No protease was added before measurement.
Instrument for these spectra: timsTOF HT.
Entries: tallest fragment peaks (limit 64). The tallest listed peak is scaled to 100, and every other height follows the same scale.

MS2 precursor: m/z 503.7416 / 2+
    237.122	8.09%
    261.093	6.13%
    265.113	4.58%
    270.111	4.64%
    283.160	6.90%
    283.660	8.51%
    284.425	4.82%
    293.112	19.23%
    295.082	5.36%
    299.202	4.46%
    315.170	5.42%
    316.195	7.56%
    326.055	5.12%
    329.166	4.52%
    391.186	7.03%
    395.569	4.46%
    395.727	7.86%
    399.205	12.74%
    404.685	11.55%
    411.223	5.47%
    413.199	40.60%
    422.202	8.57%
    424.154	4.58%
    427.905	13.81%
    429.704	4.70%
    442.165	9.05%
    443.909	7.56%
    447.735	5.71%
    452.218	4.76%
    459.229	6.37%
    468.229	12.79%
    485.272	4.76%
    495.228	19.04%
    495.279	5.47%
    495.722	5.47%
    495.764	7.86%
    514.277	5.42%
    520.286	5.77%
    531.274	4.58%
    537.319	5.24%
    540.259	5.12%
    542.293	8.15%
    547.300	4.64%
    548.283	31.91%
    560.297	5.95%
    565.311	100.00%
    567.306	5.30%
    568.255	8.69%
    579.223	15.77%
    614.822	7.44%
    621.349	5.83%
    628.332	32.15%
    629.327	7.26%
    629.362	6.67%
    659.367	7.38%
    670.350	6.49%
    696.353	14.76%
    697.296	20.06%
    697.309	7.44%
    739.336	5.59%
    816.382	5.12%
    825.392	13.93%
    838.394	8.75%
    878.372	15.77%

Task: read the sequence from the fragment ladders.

For precursor m/z 503.7416 and charge 2+: neutral mass 1005.469 Da.

y series read C-terminus first; origin at water plus a proton (19.018):
y 442.165: +423.147 = residues left unassigned
y 579.223: +137.058 = H
y 878.372: +299.149 = a gap (could be L/I + W, in either order)
How far from the last y ion to MH+? 128.10 = K

Beginning at a proton (1.007), read the b ions from the N-terminus:
b 565.311: +564.304 = residues left unassigned
b 696.353: +131.042 = M
b 825.392: +129.039 = E
From the final b ion to the whole peptide (MH+ minus water): 163.07 = Y

That gives K[299.149 Da]HMEY; these steps do not settle the rest.

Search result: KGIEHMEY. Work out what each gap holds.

299.149: GIE, 299.148 by calculation
Total: 1005.459 Da calculated, 1005.469 Da from the precursor.

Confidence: very likely
Marked peaks: 261.093 = internal ME | 283.160 = b5^2 | 293.112 = y2-H2O | 404.685 = b7-NH3^2 | 411.223 = b4-NH3 | 413.199 = b7^2 | 424.154 = y3-H2O | 442.165 = y3 | 495.228 = p-NH3^2 | 547.300 = b5-H2O | 548.283 = b5-NH3 | 565.311 = b5 | 579.223 = y4 | 696.353 = b6 | 825.392 = b7 | 878.372 = y7